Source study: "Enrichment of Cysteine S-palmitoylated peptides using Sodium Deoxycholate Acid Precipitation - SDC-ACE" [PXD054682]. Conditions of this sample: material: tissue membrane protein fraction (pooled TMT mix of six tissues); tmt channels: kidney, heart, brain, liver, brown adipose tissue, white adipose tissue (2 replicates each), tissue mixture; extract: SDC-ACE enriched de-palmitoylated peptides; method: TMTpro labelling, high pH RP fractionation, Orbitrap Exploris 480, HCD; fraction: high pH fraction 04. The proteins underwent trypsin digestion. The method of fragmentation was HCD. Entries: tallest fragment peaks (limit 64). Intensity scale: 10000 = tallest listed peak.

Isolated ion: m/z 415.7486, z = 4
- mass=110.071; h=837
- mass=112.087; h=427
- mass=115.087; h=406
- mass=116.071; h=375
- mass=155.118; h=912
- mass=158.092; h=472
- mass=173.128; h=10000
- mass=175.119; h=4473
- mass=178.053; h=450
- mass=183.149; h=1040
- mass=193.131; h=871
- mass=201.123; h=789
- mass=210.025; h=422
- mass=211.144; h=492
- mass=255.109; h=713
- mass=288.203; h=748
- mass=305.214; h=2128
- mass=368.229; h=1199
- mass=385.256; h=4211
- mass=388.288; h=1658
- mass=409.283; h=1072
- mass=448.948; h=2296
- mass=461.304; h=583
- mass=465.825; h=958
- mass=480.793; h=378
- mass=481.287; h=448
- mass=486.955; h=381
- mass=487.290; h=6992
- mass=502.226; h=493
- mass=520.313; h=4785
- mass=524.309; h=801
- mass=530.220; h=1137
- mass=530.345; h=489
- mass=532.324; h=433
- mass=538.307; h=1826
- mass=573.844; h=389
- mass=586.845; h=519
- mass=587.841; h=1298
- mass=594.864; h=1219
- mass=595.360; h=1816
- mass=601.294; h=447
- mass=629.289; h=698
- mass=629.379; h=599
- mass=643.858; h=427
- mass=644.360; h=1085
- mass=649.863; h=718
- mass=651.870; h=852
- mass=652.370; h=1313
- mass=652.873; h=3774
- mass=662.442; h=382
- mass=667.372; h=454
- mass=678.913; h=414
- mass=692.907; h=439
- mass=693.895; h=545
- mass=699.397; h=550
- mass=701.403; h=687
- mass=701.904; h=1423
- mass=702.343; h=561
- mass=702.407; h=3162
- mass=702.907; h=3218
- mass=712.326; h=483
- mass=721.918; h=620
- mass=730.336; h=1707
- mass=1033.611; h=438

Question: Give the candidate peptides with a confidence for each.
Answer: TVDREELK[TMTpro]PIR
Match confidence: 0.99

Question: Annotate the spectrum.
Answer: 175.119 [y1] | 288.203 [y2] | 385.256 [y3] | 193.131 [y3++] | 409.283 [y4++] | 465.825 [y5++] | 530.345 [y6++] | 594.864 [y7++] | 448.948 [y8+++] | 487.290 [y9+++] | 520.313 [y10+++] | 201.123 [b2] | 601.294 [b5] | 730.336 [b6] | 158.092 [y1-NH3] | 368.229 [y3-NH3] | 721.918 [y9-NH3++] | 712.326 [b6-H2O] | 173.128 [a2] | 702.343 [a6] | 183.149 [PI-CO internal] | 211.144 [PI internal] | 530.220 [DREE internal] | 112.087 [Imm-R-NH3] | 305.214 [whole tag]

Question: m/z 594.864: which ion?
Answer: m/z 594.864 is identified as y7++, representing the last 7 residues (EELKPIR), charge 2+.

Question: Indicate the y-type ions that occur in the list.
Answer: y1, y2, y3, y4, y5, y6, y7, y8, y9 and y10.

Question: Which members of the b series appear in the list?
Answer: b2, b5 and b6.